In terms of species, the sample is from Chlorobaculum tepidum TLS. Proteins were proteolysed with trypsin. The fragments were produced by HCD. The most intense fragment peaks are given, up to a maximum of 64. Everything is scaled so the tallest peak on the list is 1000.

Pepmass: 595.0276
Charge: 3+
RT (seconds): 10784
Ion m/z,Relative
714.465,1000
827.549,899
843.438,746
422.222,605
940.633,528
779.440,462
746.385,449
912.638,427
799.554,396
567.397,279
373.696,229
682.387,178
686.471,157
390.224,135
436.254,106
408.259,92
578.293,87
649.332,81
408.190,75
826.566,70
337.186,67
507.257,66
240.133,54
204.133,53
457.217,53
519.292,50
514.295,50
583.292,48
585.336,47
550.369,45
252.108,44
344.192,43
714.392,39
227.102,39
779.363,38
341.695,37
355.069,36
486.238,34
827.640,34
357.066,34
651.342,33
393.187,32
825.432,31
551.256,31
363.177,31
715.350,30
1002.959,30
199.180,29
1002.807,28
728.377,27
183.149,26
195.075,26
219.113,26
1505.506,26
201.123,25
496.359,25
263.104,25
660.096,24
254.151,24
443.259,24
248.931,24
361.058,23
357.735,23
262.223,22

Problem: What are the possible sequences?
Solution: RLILAFILPPAAVM(+15.99)NK
Assignment confidence: firm, 99%
Alternative assignments: n/a

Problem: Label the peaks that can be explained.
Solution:
ion	m/z
int(AF)	219.113
int(PAA)	240.133
int(PPAA)	337.186
y7-CH4SO 2+	341.695
y3-CH4SO	344.192
b6 2+	357.735
y7 2+	373.696
y8-CH4SO 2+	390.224
y3	408.190
y8 2+	422.222
int(PPAAV)	436.254
y4-CH4SO	443.259
int(PAAVM(+15.99))	486.238
b4	496.359
y4	507.257
y5-CH4SO	514.295
b5-NH3	550.369
b5	567.397
y5	578.293
int(PPAAVM(+15.99))	583.292
y6-CH4SO	585.336
y6	649.332
y7-CH4SO	682.387
a6	686.471
b6	714.465
y7	746.385
y8-CH4SO	779.440
a7	799.554
b7	827.549
y8	843.438
a8	912.638
b8	940.633